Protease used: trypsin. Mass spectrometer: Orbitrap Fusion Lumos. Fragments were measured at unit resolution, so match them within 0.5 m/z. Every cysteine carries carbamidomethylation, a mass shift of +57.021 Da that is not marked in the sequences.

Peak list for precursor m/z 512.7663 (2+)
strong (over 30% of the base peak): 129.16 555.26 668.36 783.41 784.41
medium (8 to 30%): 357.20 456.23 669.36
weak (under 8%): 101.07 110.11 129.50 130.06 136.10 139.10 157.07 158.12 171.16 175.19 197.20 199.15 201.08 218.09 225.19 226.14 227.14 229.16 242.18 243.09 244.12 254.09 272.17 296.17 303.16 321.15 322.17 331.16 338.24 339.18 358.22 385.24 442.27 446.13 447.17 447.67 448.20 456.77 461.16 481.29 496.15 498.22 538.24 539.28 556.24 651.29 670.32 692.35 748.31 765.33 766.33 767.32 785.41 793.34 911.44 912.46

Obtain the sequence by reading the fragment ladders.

Precursor record: m/z 512.7663 | charge 2+ | neutral mass 1023.518 Da.

y series, read from the C-terminus, starting from water plus a proton (19.018):
y1 175.19: +156.17 = R
y2 338.24: +163.05 = Y
y3 498.22: +159.98 = C(+57.02)
y4 555.26: +57.04 = G
y5 668.36: +113.10 = L/I
y6 783.41: +115.05 = D
y7 911.44: +128.03 = K/Q
The last y ion falls 113.09 short of MH+, which corresponds to L/I

Starting from a proton (1.007), the b series reads from the N-terminus:
b2 242.18: +241.17 = a gap that could be K/Q + L/I
b3 357.20: +115.02 = D

Answer: the peptide is LKDIGCYR, with calculated mass 1023.517 Da. The mass differences alone cannot distinguish L from I or K from Q.

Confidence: 99%
Identified fragments: 175.19 y1 | 338.24 y2 | 498.22 y3 | 555.26 y4 | 668.36 y5 | 783.41 y6 | 911.44 y7 | 456.23 y7^2+ | 242.18 b2 | 357.20 b3 | 321.15 y2-NH3 | 538.24 y4-NH3 | 766.33 y6-NH3 | 225.19 b2-NH3 | 339.18 b3-H2O | 136.10 imm. Y | 358.22 b3 iso1 | 539.28 y4-NH3 iso1 | 556.24 y4 iso1 | 767.32 y6-NH3 iso1 | 784.41 y6 iso1 | 912.46 y7 iso1